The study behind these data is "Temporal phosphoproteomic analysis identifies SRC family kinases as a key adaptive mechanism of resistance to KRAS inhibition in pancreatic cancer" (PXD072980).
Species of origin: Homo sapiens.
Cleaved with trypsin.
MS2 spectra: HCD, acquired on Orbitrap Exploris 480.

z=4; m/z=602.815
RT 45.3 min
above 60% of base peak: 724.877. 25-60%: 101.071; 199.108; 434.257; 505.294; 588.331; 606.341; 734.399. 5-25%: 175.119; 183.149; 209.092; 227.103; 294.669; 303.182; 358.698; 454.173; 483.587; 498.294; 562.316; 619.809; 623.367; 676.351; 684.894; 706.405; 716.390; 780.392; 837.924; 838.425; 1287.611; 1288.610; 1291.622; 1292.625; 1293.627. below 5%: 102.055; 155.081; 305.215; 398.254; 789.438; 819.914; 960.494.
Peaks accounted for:
y1+	175.119
y4++	398.254
y6++	498.294
y7++	619.809
y8++	676.351
y9++	724.877
y9+++	483.587
y11++	837.924
b1+	434.257
b2+	505.294
b3+	606.341
b4+	734.399
b6+	960.494
y10-H2O++	780.392
b3-H2O+	588.331
b4-H2O+	716.390
a4+	706.405
internal PE-CO	199.108
internal PE-H2O	209.092
internal PE	227.103
internal PIY[Phospho]	454.173
immonium Q	101.071
immonium E	102.055
intact tag	305.215
y11++ iso1	838.425
Shortlist:
- [TMTpro]-EATQPEPIY[Phospho]AESTK[TMTpro]R (99%)
Formula: C90[13C]14H169N22[15N]4O36P | Share of listed intensity explained: 82% | Protein match: Inactive tyrosine-protein kinase PRAG1 (PRAG1, Q86YV5)